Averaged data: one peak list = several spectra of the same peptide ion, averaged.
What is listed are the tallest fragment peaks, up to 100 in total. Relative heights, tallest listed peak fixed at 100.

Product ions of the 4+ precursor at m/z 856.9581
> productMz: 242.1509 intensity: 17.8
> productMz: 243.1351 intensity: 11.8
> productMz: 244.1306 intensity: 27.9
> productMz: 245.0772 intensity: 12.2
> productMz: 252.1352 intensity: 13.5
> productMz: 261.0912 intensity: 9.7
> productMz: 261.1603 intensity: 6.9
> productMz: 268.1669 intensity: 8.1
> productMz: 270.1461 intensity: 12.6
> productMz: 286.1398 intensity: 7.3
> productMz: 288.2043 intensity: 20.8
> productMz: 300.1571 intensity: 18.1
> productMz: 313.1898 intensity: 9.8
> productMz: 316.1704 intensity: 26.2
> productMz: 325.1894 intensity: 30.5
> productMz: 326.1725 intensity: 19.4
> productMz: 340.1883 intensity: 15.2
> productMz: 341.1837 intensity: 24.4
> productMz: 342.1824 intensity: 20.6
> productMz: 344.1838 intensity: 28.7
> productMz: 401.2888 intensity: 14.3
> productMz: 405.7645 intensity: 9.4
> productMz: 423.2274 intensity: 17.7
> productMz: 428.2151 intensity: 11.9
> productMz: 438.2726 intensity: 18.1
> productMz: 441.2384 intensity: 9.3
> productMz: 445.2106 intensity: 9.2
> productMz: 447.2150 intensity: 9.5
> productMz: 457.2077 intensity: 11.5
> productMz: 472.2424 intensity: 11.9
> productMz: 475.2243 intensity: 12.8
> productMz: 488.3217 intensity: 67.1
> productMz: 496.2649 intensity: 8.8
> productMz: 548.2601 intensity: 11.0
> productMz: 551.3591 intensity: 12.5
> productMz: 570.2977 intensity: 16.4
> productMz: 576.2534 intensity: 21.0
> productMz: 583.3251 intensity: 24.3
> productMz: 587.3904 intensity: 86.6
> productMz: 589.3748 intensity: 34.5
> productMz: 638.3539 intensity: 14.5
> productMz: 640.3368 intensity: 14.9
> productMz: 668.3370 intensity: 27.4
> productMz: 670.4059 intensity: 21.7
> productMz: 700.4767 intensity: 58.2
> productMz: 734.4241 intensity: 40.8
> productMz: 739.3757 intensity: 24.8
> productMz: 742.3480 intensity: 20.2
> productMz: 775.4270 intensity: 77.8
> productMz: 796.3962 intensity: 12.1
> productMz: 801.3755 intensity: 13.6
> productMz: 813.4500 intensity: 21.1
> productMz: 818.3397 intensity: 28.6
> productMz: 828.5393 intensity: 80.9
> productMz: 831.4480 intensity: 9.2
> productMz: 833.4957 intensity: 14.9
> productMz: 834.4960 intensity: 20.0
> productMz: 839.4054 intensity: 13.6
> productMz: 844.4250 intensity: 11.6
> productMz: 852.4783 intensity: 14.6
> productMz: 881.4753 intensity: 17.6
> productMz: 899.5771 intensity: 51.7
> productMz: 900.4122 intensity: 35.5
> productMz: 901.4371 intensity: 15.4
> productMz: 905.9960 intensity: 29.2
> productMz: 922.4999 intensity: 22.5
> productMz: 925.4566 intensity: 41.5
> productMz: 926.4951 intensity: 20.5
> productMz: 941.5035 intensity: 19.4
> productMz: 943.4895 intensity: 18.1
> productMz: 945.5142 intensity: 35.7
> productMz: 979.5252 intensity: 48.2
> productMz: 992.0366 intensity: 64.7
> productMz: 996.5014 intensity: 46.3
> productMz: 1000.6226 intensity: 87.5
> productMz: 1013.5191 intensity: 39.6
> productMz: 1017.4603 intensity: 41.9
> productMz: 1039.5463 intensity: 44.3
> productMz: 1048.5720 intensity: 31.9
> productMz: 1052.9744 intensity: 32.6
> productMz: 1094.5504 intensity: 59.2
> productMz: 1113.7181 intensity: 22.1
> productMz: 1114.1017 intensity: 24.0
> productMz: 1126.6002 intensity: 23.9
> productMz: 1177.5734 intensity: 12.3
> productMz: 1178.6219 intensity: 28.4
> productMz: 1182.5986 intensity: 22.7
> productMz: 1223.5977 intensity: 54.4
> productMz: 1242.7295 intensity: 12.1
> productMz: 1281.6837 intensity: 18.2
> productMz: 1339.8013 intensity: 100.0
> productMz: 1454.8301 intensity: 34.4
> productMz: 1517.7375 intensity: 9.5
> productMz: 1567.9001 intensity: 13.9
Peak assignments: 242.15: QI internal, 243.14: EI internal, 244.13: TAA internal, 245.08: DE internal, 252.14: PTA-H2O internal, 261.09: ME internal, 261.16: LF internal, 270.15: PTA internal, 288.20: y2, 300.16: ALD internal, 313.19: AQI internal, 316.17: b3, 325.19: PQV internal, 326.17: LDP internal, 340.19: PEI internal, 341.18: PTAA internal, 344.18: EIT internal, 401.29: y3, 405.76: y7-H2O++, 438.27: PQVL internal, 441.24: PEIT internal, 447.22: b4, 488.32: y4, 548.26: a5, 551.36: PQVLL internal, 576.25: b5, 587.39: y5, 640.34: PEITAQ internal, 670.41: y12++, 700.48: y6, 801.38: b7, 828.54: y7, 899.58: y8, 996.50: b9-NH3, 1000.62: y9, 1013.52: b9, 1113.72: y10, 1126.60: b10, 1242.73: y11, 1339.80: y12, 1454.83: y13, 1517.74: b13, 1567.90: y14
Interpretation: ALMMEPQVLLFDEPTAALDPEITAQIVSIIR, 0.99
Molecular formula: C154H254N36O47S2
Intensity explained: 48%
Cleavages seen: 20 of 30
Source protein: Arginine transport ATP-binding protein ArtP (artP, P0AAF6)
Location: 155-185
Taxon: Escherichia coli

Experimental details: Sampled organism(s): Escherichia coli. Frag. method: HCD.